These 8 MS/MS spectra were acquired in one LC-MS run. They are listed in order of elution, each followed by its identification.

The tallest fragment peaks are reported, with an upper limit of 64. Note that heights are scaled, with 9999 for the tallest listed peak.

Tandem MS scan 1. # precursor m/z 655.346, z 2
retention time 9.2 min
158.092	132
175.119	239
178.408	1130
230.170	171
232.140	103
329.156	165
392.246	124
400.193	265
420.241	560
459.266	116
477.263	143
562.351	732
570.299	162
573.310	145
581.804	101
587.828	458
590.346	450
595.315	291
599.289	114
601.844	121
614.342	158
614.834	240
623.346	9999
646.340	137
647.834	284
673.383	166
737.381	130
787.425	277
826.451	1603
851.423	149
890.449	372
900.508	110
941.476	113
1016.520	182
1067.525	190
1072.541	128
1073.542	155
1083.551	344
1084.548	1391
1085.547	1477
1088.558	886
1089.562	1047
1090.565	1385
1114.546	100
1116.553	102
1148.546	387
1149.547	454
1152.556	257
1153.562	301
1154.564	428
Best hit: [+304.2071]-DGIM[+15.9949]NLNGR
Match probability: 0.90
Modifications: a TMTpro tag on the N-terminus and oxidation on M4
Bonds covered: 7 of 8
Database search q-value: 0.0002
Observed mass: 1308.677 Da
Fragment annotation:
158.092	132 = y1-NH3+
175.119	239 = y1+
178.408	1130 = n/a
230.170	171 = n/a
232.140	103 = y2+
329.156	165 = y3-NH3+
392.246	124 = a1+
400.193	265 = n/a
420.241	560 = b1+
459.266	116 = y4+
477.263	143 = b2+
562.351	732 = a3+
570.299	162 = n/a
573.310	145 = y5+
581.804	101 = n/a
587.828	458 = n/a
590.346	450 = b3+
595.315	291 = n/a
599.289	114 = n/a
601.844	121 = n/a
614.342	158 = n/a
614.834	240 = n/a
623.346	9999 = p-CH4SO++
646.340	137 = p-H2O++
647.834	284 = n/a
673.383	166 = b4-CH4SO+
737.381	130 = b4+
787.425	277 = b5-CH4SO+
826.451	1603 = y8-CH4SO+
851.423	149 = b5+
890.449	372 = y8+
900.508	110 = b6-CH4SO+
941.476	113 = n/a
1016.520	182 = n/a
1067.525	190 = n/a
1072.541	128 = n/a
1073.542	155 = n/a
1083.551	344 = n/a
1084.548	1391 = n/a
1085.547	1477 = n/a
1088.558	886 = n/a
1089.562	1047 = n/a
1090.565	1385 = n/a
1114.546	100 = n/a
1116.553	102 = n/a
1148.546	387 = n/a
1149.547	454 = n/a
1152.556	257 = n/a
1153.562	301 = n/a
1154.564	428 = n/a

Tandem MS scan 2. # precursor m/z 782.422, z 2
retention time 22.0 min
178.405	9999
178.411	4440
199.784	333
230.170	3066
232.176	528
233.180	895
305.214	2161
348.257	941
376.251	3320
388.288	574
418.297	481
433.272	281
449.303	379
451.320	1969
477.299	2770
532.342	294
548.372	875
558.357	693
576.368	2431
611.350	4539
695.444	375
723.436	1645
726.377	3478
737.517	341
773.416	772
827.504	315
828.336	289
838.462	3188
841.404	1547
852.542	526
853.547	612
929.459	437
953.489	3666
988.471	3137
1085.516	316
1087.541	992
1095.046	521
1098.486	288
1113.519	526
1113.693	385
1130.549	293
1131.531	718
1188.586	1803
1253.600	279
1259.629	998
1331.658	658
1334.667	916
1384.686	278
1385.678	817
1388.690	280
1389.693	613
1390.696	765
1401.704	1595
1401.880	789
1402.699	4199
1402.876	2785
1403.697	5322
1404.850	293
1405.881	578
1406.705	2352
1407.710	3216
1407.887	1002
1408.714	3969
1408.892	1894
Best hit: [+304.2071]-ATVFDDC[+57.0215]K[+304.2071]
Match probability: 0.99
Modifications: a TMTpro tag on the N-terminus, carbamidomethylation on C7 and a TMTpro tag on K8
Bonds covered: 7 of 7
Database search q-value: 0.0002
Observed mass: 1562.829 Da
Fragment annotation:
178.405	9999 = n/a
178.411	4440 = n/a
199.784	333 = n/a
230.170	3066 = n/a
232.176	528 = n/a
233.180	895 = n/a
305.214	2161 = intact tag
348.257	941 = a1+
376.251	3320 = b1+
388.288	574 = n/a
418.297	481 = n/a
433.272	281 = n/a
449.303	379 = a2+
451.320	1969 = y1+
477.299	2770 = b2+
532.342	294 = n/a
548.372	875 = a3+
558.357	693 = b3-H2O+
576.368	2431 = b3+
611.350	4539 = y2+
695.444	375 = a4+
723.436	1645 = b4+
726.377	3478 = y3+
737.517	341 = n/a
773.416	772 = p-H2O++
827.504	315 = n/a
828.336	289 = n/a
838.462	3188 = b5+
841.404	1547 = y4+
852.542	526 = n/a
853.547	612 = n/a
929.459	437 = n/a
953.489	3666 = b6+
988.471	3137 = y5+
1085.516	316 = n/a
1087.541	992 = y6+
1095.046	521 = n/a
1098.486	288 = n/a
1113.519	526 = b7+
1113.693	385 = n/a
1130.549	293 = n/a
1131.531	718 = n/a
1188.586	1803 = y7+
1253.600	279 = n/a
1259.629	998 = n/a
1331.658	658 = n/a
1334.667	916 = n/a
1384.686	278 = n/a
1385.678	817 = n/a
1388.690	280 = n/a
1389.693	613 = n/a
1390.696	765 = n/a
1401.704	1595 = n/a
1401.880	789 = n/a
1402.699	4199 = n/a
1402.876	2785 = n/a
1403.697	5322 = n/a
1404.850	293 = n/a
1405.881	578 = n/a
1406.705	2352 = n/a
1407.710	3216 = n/a
1407.887	1002 = n/a
1408.714	3969 = n/a
1408.892	1894 = n/a

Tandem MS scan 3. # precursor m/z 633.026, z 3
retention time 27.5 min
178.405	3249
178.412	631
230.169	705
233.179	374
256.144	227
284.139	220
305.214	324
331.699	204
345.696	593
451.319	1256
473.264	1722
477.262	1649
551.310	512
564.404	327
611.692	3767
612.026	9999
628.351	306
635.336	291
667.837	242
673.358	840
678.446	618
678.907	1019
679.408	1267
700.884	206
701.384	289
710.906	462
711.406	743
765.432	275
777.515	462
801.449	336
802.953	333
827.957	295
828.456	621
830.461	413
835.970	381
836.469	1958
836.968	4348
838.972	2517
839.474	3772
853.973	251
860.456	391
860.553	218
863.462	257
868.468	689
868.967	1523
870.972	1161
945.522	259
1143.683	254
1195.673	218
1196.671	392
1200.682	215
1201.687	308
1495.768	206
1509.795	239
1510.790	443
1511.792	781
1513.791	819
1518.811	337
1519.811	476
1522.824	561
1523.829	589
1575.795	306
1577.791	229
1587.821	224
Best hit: [+304.2071]-GDGRPWM[+15.9949]VNIK[+304.2071]
Match probability: 0.90
Modifications: a TMTpro tag on the N-terminus, oxidation on M7 and a TMTpro tag on K11
Bonds covered: 6 of 10
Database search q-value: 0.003
Observed mass: 1896.056 Da
Fragment annotation:
178.405	3249 = n/a
178.412	631 = n/a
230.169	705 = n/a
233.179	374 = n/a
256.144	227 = n/a
284.139	220 = n/a
305.214	324 = intact tag
331.699	204 = n/a
345.696	593 = b4++
451.319	1256 = y1+
473.264	1722 = n/a
477.262	1649 = b2+
551.310	512 = n/a
564.404	327 = y2+
611.692	3767 = p-CH4SO+++
612.026	9999 = n/a
628.351	306 = n/a
635.336	291 = n/a
667.837	242 = n/a
673.358	840 = b4-NH3+
678.446	618 = y3+
678.907	1019 = y9-CH4SO++
679.408	1267 = y9-CH4SO++ M+1
700.884	206 = n/a
701.384	289 = n/a
710.906	462 = y9++
711.406	743 = y9++ M+1
765.432	275 = n/a
777.515	462 = y4+
801.449	336 = n/a
802.953	333 = n/a
827.957	295 = n/a
828.456	621 = n/a
830.461	413 = n/a
835.970	381 = n/a
836.469	1958 = n/a
836.968	4348 = n/a
838.972	2517 = n/a
839.474	3772 = n/a
853.973	251 = n/a
860.456	391 = n/a
860.553	218 = y5-CH4SO+
863.462	257 = n/a
868.468	689 = n/a
868.967	1523 = n/a
870.972	1161 = n/a
945.522	259 = n/a
1143.683	254 = y7-CH4SO+
1195.673	218 = n/a
1196.671	392 = n/a
1200.682	215 = n/a
1201.687	308 = n/a
1495.768	206 = n/a
1509.795	239 = n/a
1510.790	443 = n/a
1511.792	781 = n/a
1513.791	819 = n/a
1518.811	337 = y10-NH3+
1519.811	476 = y10-NH3+ M+1
1522.824	561 = n/a
1523.829	589 = n/a
1575.795	306 = n/a
1577.791	229 = n/a
1587.821	224 = n/a

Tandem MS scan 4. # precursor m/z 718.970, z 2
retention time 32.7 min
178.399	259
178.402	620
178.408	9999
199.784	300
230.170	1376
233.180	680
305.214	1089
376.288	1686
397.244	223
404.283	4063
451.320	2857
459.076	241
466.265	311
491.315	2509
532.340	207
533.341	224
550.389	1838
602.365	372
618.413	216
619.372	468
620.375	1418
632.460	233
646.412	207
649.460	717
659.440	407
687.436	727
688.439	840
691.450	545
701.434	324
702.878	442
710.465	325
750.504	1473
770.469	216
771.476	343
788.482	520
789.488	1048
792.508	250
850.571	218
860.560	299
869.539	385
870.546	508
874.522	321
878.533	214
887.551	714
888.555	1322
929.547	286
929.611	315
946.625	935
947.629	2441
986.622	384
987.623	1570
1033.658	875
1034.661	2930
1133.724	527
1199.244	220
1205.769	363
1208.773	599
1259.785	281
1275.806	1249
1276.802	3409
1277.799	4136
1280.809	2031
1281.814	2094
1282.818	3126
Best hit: [+304.2071]-VSPVTVVK[+304.2071]
Match probability: 0.99
Modifications: a TMTpro tag on the N-terminus and a TMTpro tag on K8
Bonds covered: 6 of 7
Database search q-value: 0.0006
Observed mass: 1435.925 Da
Fragment annotation:
178.399	259 = n/a
178.402	620 = n/a
178.408	9999 = n/a
199.784	300 = n/a
230.170	1376 = n/a
233.180	680 = n/a
305.214	1089 = intact tag
376.288	1686 = a1+
397.244	223 = PVTV internal
404.283	4063 = b1+
451.320	2857 = y1+
459.076	241 = n/a
466.265	311 = n/a
491.315	2509 = b2+
532.340	207 = n/a
533.341	224 = n/a
550.389	1838 = y2+
602.365	372 = n/a
618.413	216 = n/a
619.372	468 = n/a
620.375	1418 = n/a
632.460	233 = n/a
646.412	207 = n/a
649.460	717 = y3+
659.440	407 = a4+
687.436	727 = b4+
688.439	840 = n/a
691.450	545 = n/a
701.434	324 = n/a
702.878	442 = n/a
710.465	325 = n/a
750.504	1473 = y4+
770.469	216 = b5-H2O+
771.476	343 = n/a
788.482	520 = b5+
789.488	1048 = n/a
792.508	250 = n/a
850.571	218 = n/a
860.560	299 = n/a
869.539	385 = b6-H2O+
870.546	508 = n/a
874.522	321 = n/a
878.533	214 = n/a
887.551	714 = b6+
888.555	1322 = n/a
929.547	286 = n/a
929.611	315 = n/a
946.625	935 = y6+
947.629	2441 = n/a
986.622	384 = b7+
987.623	1570 = n/a
1033.658	875 = y7+
1034.661	2930 = n/a
1133.724	527 = n/a
1199.244	220 = n/a
1205.769	363 = n/a
1208.773	599 = n/a
1259.785	281 = n/a
1275.806	1249 = n/a
1276.802	3409 = n/a
1277.799	4136 = n/a
1280.809	2031 = n/a
1281.814	2094 = n/a
1282.818	3126 = n/a

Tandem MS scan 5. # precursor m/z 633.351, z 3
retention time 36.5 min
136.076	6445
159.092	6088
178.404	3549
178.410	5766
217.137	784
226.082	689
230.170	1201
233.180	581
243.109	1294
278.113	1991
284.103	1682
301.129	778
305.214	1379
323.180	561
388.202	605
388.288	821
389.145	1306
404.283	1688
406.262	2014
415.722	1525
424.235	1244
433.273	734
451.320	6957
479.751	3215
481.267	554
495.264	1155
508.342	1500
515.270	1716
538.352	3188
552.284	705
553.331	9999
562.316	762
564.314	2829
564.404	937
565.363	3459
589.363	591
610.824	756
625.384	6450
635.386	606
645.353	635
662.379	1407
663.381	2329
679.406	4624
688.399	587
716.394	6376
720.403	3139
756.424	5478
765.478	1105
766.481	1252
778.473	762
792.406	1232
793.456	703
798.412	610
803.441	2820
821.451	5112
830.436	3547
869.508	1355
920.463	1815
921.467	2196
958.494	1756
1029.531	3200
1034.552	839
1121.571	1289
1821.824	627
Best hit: [+304.2071]-TFYNQAIMSSK[+304.2071]
Match probability: 0.99
Modifications: a TMTpro tag on the N-terminus and a TMTpro tag on K11
Bonds covered: 10 of 10
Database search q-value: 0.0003
Observed mass: 1897.031 Da
Fragment annotation:
136.076	6445 = immonium Y
159.092	6088 = n/a
178.404	3549 = n/a
178.410	5766 = n/a
217.137	784 = n/a
226.082	689 = n/a
230.170	1201 = n/a
233.180	581 = n/a
243.109	1294 = NQ internal
278.113	1991 = YN internal
284.103	1682 = n/a
301.129	778 = n/a
305.214	1379 = intact tag
323.180	561 = n/a
388.202	605 = n/a
388.288	821 = n/a
389.145	1306 = n/a
404.283	1688 = n/a
406.262	2014 = b1+
415.722	1525 = n/a
424.235	1244 = n/a
433.273	734 = n/a
451.320	6957 = y1+
479.751	3215 = n/a
481.267	554 = n/a
495.264	1155 = n/a
508.342	1500 = n/a
515.270	1716 = n/a
538.352	3188 = y2+
552.284	705 = n/a
553.331	9999 = b2+
562.316	762 = n/a
564.314	2829 = n/a
564.404	937 = n/a
565.363	3459 = n/a
589.363	591 = n/a
610.824	756 = n/a
625.384	6450 = y3+
635.386	606 = n/a
645.353	635 = n/a
662.379	1407 = n/a
663.381	2329 = n/a
679.406	4624 = n/a
688.399	587 = a3+
716.394	6376 = b3+
720.403	3139 = n/a
756.424	5478 = y4+
765.478	1105 = n/a
766.481	1252 = n/a
778.473	762 = n/a
792.406	1232 = n/a
793.456	703 = n/a
798.412	610 = n/a
803.441	2820 = n/a
821.451	5112 = n/a
830.436	3547 = b4+
869.508	1355 = y5+
920.463	1815 = n/a
921.467	2196 = n/a
958.494	1756 = b5+
1029.531	3200 = b6+
1034.552	839 = n/a
1121.571	1289 = n/a
1821.824	627 = n/a

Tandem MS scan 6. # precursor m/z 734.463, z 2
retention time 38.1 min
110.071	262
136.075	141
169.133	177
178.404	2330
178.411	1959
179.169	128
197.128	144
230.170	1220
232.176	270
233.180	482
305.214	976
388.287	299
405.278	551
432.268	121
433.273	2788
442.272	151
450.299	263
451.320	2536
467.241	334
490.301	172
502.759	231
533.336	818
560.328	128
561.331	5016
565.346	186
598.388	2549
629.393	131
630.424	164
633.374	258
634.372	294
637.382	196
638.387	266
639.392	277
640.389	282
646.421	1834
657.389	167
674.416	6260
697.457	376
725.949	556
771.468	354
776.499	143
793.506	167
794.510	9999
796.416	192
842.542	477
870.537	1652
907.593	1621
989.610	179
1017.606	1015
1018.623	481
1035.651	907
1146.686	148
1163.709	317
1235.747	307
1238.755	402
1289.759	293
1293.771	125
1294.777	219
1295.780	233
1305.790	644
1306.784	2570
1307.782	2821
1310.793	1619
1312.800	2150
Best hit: [+304.2071]-QQLPVFK[+304.2071]
Match probability: 0.95
Alternatives: [+304.2071]-QQIPVFK[+304.2071] - 0.05
The sequence fits with Ile and with Leu.
Modifications: a TMTpro tag on the N-terminus and a TMTpro tag on K7
Bonds covered: 6 of 6
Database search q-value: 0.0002
Observed mass: 1466.911 Da
Fragment annotation, taking the likeliest candidate:
110.071	262 = n/a
136.075	141 = n/a
169.133	177 = PV-CO internal
178.404	2330 = n/a
178.411	1959 = n/a
179.169	128 = n/a
197.128	144 = PV internal
230.170	1220 = n/a
232.176	270 = n/a
233.180	482 = n/a
305.214	976 = intact tag
388.287	299 = n/a
405.278	551 = a1+
432.268	121 = n/a
433.273	2788 = b1+
442.272	151 = n/a
450.299	263 = n/a
451.320	2536 = y1+
467.241	334 = n/a
490.301	172 = n/a
502.759	231 = n/a
533.336	818 = a2+
560.328	128 = n/a
561.331	5016 = b2+
565.346	186 = n/a
598.388	2549 = y2+
629.393	131 = n/a
630.424	164 = n/a
633.374	258 = n/a
634.372	294 = n/a
637.382	196 = n/a
638.387	266 = n/a
639.392	277 = n/a
640.389	282 = n/a
646.421	1834 = a3+
657.389	167 = b3-NH3+
674.416	6260 = b3+
697.457	376 = y3+
725.949	556 = p-NH3++
771.468	354 = b4+
776.499	143 = y4-H2O+
793.506	167 = n/a
794.510	9999 = y4+
796.416	192 = n/a
842.542	477 = a5+
870.537	1652 = b5+
907.593	1621 = y5+
989.610	179 = a6+
1017.606	1015 = b6+
1018.623	481 = y6-NH3+
1035.651	907 = y6+
1146.686	148 = n/a
1163.709	317 = n/a
1235.747	307 = n/a
1238.755	402 = n/a
1289.759	293 = n/a
1293.771	125 = n/a
1294.777	219 = n/a
1295.780	233 = n/a
1305.790	644 = n/a
1306.784	2570 = n/a
1307.782	2821 = n/a
1310.793	1619 = n/a
1312.800	2150 = n/a

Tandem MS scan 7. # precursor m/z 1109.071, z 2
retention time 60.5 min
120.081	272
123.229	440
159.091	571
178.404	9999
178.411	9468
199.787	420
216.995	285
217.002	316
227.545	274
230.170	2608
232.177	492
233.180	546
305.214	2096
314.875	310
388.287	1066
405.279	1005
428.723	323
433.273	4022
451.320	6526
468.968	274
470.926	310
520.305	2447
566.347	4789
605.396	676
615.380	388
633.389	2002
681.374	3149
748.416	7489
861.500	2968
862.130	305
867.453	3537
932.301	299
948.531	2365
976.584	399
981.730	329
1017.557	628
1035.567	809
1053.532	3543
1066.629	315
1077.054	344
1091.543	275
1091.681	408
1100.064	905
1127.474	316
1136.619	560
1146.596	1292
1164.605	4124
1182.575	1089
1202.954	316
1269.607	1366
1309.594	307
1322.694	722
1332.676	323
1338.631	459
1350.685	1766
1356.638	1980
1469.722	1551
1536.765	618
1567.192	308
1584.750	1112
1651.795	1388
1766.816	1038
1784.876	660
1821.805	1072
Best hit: [+304.2071]-QSLDLSSEWWDDK[+304.2071]
Match probability: 0.99
Modifications: a TMTpro tag on the N-terminus and a TMTpro tag on K13
Bonds covered: 12 of 12
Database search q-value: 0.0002
Observed mass: 2216.127 Da
Fragment annotation:
120.081	272 = n/a
123.229	440 = n/a
159.091	571 = immonium W
178.404	9999 = n/a
178.411	9468 = n/a
199.787	420 = n/a
216.995	285 = n/a
217.002	316 = n/a
227.545	274 = n/a
230.170	2608 = n/a
232.177	492 = n/a
233.180	546 = n/a
305.214	2096 = intact tag
314.875	310 = n/a
388.287	1066 = n/a
405.279	1005 = a1+
428.723	323 = n/a
433.273	4022 = b1+
451.320	6526 = y1+
468.968	274 = n/a
470.926	310 = n/a
520.305	2447 = b2+
566.347	4789 = y2+
605.396	676 = a3+
615.380	388 = b3-H2O+
633.389	2002 = b3+
681.374	3149 = y3+
748.416	7489 = b4+
861.500	2968 = b5+
862.130	305 = n/a
867.453	3537 = y4+
932.301	299 = n/a
948.531	2365 = b6+
976.584	399 = n/a
981.730	329 = n/a
1017.557	628 = b7-H2O+
1035.567	809 = b7+
1053.532	3543 = y5+
1066.629	315 = n/a
1077.054	344 = n/a
1091.543	275 = n/a
1091.681	408 = n/a
1100.064	905 = p-H2O++
1127.474	316 = n/a
1136.619	560 = a8+
1146.596	1292 = b8-H2O+
1164.605	4124 = b8+
1182.575	1089 = y6+
1202.954	316 = n/a
1269.607	1366 = y7+
1309.594	307 = n/a
1322.694	722 = a9+
1332.676	323 = b9-H2O+
1338.631	459 = y8-H2O+
1350.685	1766 = b9+
1356.638	1980 = y8+
1469.722	1551 = y9+
1536.765	618 = b10+
1567.192	308 = n/a
1584.750	1112 = y10+
1651.795	1388 = b11+
1766.816	1038 = b12+
1784.876	660 = y12+
1821.805	1072 = n/a

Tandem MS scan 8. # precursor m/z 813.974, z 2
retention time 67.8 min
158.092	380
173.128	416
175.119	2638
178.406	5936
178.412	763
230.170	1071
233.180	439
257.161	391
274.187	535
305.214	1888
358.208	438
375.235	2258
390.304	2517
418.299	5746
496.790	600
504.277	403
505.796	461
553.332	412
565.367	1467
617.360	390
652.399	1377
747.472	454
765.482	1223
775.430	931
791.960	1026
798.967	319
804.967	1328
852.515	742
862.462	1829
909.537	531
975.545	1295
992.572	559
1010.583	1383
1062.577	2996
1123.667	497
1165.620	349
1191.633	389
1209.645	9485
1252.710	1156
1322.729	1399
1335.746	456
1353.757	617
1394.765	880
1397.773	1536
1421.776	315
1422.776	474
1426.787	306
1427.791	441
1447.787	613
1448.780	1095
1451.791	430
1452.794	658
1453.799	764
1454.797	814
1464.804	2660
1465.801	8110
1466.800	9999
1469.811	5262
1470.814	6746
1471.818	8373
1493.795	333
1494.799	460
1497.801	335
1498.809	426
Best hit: [+304.2071]-IFSLSGTLETVR
Match probability: 0.99
Modifications: a TMTpro tag on the N-terminus
Bonds covered: 11 of 11
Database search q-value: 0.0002
Observed mass: 1625.933 Da
Fragment annotation:
158.092	380 = y1-NH3+
173.128	416 = n/a
175.119	2638 = y1+
178.406	5936 = n/a
178.412	763 = n/a
230.170	1071 = n/a
233.180	439 = n/a
257.161	391 = y2-NH3+
274.187	535 = y2+
305.214	1888 = intact tag
358.208	438 = y3-NH3+
375.235	2258 = y3+
390.304	2517 = a1+
418.299	5746 = b1+
496.790	600 = n/a
504.277	403 = y4+
505.796	461 = n/a
553.332	412 = n/a
565.367	1467 = b2+
617.360	390 = y5+
652.399	1377 = b3+
747.472	454 = b4-H2O+
765.482	1223 = b4+
775.430	931 = y7+
791.960	1026 = n/a
798.967	319 = n/a
804.967	1328 = p-H2O++
852.515	742 = b5+
862.462	1829 = y8+
909.537	531 = b6+
975.545	1295 = y9+
992.572	559 = b7-H2O+
1010.583	1383 = b7+
1062.577	2996 = y10+
1123.667	497 = b8+
1165.620	349 = n/a
1191.633	389 = y11-H2O+
1209.645	9485 = y11+
1252.710	1156 = b9+
1322.729	1399 = n/a
1335.746	456 = b10-H2O+
1353.757	617 = b10+
1394.765	880 = n/a
1397.773	1536 = n/a
1421.776	315 = n/a
1422.776	474 = n/a
1426.787	306 = n/a
1427.791	441 = n/a
1447.787	613 = n/a
1448.780	1095 = n/a
1451.791	430 = n/a
1452.794	658 = n/a
1453.799	764 = n/a
1454.797	814 = n/a
1464.804	2660 = n/a
1465.801	8110 = n/a
1466.800	9999 = n/a
1469.811	5262 = n/a
1470.814	6746 = n/a
1471.818	8373 = n/a
1493.795	333 = n/a
1494.799	460 = n/a
1497.801	335 = n/a
1498.809	426 = n/a

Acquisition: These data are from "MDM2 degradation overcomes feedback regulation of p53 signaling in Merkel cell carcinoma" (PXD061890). The sample was taken from Homo sapiens. The proteins had been digested by trypsin. Fragmentation by HCD; spectra measured on Orbitrap Fusion Lumos.